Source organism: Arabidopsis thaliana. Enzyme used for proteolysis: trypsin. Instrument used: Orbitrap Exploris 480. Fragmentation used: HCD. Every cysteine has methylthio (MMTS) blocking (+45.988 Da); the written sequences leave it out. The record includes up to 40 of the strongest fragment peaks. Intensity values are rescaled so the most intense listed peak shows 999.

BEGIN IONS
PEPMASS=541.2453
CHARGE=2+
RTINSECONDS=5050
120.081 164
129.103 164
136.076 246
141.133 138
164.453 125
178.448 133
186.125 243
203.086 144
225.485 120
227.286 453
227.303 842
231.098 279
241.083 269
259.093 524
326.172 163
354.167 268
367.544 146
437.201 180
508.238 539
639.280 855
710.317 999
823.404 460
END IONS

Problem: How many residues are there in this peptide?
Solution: Peptide length = 9 residues.

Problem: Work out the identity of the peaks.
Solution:
437.201: y3
508.238: y4
639.280: y5
710.317: y6
823.404: y7
259.093: b2
241.083: b2-H2O
354.167: b3-H2O
231.098: a2
203.086: int. AM

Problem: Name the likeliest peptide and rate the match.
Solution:
1. EELAMAICR, high

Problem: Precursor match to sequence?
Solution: -0.5 ppm, based on a calculated m/z of 541.2456.

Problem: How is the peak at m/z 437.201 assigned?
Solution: m/z 437.201 = y3; the last 3 residues (ICR), charge 1+.

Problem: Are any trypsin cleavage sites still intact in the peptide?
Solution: There are none.

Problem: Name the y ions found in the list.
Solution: y3, y4, y5, y6 and y7.